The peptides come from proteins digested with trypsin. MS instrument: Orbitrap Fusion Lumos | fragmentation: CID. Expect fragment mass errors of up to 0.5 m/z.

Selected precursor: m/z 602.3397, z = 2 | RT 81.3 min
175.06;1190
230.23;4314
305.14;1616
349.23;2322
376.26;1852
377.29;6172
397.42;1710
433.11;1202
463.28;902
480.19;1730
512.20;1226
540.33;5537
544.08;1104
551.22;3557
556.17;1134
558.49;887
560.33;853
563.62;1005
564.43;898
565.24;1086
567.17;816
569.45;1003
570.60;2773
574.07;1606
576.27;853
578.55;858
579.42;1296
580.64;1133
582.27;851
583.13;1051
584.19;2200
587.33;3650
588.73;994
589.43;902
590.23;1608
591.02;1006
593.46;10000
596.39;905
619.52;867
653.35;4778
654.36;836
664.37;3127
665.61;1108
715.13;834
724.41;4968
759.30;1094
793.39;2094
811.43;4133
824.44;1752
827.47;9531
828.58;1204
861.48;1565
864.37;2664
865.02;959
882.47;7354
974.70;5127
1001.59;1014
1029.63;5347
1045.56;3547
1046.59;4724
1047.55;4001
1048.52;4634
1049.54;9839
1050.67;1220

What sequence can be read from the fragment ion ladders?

Since the precursor at m/z 602.3397 has charge 2+, its neutral mass is 1202.665 Da.

The y-ion series, read from the C-terminus, with a start of 19.018 (water plus a proton):
y1 175.06: +156.04 = R
y(n) 480.19: +305.13 = a gap, left open
y(n) 551.22: +71.03 = A
y(n) 664.37: +113.15 = L/I
y(n) 827.47: +163.10 = Y
What is left from the last y ion to MH+: 376.20 = F with the terminal +229.16

Reading from the N-terminal end, the b series starts at a proton (1.007):
b1 377.29: +376.28 = F with the terminal +229.16
b2 540.33: +163.04 = Y
b3 653.35: +113.02 = L/I
b4 724.41: +71.06 = A
b5 811.43: +87.02 = S
b6 882.47: +71.04 = A
b7 1029.63: +147.16 = F
How far from the last b ion to MH+ minus water? 156.03 = R

The match is (tmt)-FYIASAFR (calculated mass 1202.665 Da). Note that the steps do not separate L from I.

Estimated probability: 99%
Peak annotations:
ion	m/z
y1	175.06
y4	480.19
y5	551.22
y6	664.37
y7	827.47
b1	377.29
b2	540.33
b3	653.35
b4	724.41
b5	811.43
b6	882.47
b7	1029.63
y2-NH3	305.14
b5-H2O	793.39
a1	349.23
a2	512.20
a7	1001.59
p-H2O 2+	593.46
b3 isotope	654.36
y7 isotope	828.58